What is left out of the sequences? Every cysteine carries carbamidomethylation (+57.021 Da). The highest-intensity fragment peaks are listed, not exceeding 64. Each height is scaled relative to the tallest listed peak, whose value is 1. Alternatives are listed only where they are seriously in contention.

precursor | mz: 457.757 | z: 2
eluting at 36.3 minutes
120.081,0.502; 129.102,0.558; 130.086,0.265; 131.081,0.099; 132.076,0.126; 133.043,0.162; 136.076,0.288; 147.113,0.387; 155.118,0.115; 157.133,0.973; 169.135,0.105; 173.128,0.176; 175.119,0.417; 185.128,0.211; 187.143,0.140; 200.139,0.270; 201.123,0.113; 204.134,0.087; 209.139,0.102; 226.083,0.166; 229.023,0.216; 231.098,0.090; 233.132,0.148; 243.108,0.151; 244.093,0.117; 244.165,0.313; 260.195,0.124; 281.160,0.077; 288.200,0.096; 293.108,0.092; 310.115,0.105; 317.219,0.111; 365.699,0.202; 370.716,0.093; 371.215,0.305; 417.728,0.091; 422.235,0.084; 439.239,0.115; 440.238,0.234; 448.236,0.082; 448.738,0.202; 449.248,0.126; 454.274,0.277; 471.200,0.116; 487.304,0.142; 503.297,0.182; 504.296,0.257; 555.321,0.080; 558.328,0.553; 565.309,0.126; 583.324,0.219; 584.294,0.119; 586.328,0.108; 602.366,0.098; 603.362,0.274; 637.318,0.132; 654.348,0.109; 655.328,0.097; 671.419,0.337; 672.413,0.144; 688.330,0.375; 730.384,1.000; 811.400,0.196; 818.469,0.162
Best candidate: ALFEHGLK, firm
Modified residues: none; Chemical formula: C43H67N11O11; Monoisotopic mass: 913.5022 Da; Explained intensity: 41%; Bond coverage: 7 of 7; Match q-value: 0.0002; Protein: Small G protein signaling modulator 3 (SGSM3, Q96HU1); Position in protein: 570-577; Observed mass: 913.499 Da
Labelled peaks:
730.384: y6
157.133: a2
129.102: y1-H2O
120.081: F immonium
147.113: y1
454.274: y4
130.086: y1-NH3
583.324: y5
185.128: b2
365.699: y6(2+)
637.318: b6-H2O
565.309: y5-H2O
449.248: precursor-NH3(2+)
260.195: y2
471.200: int(FEHG)
317.219: y3
655.328: b6
422.235: y7(2+)

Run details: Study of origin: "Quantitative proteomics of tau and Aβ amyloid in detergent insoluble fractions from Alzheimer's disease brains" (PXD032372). Origin (species): Homo sapiens. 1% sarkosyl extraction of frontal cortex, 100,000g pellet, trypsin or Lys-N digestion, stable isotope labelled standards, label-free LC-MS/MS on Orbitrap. Conditions of this sample: material: frontal cortex; clinical group: Alzheimer's disease. Proteins were subjected to digestion with trypsin. Note that the data were acquired on Orbitrap Eclipse with HCD fragmentation.